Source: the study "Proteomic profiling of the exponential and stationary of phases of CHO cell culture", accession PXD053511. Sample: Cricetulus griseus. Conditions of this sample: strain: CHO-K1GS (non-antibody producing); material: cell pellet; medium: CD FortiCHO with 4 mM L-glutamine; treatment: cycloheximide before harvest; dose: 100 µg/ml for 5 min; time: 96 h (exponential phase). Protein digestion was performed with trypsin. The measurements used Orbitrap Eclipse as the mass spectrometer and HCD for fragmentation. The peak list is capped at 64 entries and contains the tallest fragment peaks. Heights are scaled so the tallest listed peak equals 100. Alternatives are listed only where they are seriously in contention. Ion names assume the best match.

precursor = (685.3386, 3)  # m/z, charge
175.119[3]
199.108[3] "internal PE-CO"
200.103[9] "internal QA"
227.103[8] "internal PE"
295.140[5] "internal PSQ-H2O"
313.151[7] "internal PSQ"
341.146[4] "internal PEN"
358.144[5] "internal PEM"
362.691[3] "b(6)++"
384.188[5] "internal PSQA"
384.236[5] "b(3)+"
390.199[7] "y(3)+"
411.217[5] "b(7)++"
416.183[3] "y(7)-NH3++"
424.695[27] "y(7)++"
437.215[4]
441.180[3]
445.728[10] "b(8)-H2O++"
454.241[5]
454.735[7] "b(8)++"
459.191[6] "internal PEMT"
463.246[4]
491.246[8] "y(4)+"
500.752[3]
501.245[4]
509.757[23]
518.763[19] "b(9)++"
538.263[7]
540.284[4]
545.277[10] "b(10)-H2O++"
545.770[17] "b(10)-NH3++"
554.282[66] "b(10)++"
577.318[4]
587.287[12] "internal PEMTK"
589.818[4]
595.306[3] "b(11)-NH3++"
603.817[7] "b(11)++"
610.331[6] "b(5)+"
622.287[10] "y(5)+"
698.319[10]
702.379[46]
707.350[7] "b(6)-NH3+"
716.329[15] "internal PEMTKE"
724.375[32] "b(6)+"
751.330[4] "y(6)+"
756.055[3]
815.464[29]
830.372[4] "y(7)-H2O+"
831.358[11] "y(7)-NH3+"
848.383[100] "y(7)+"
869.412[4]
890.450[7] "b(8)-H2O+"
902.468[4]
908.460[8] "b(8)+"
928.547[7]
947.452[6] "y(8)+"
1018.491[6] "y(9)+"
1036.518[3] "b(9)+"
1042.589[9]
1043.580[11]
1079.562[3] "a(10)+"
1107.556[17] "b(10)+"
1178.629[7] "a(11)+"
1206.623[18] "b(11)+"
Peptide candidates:
- QRVPENPSQAVPEMTKEN, 0.99
Precursor error: +2.0 ppm
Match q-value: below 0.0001
Protein: Small ribosomal subunit protein uS15m (Mrps15, A0A9J7GMX5)
Taxon: Cricetulus griseus
Neutral mass: 2052.994 Da
Order taken from the database: Q1-V3, P4-E5, K16-N18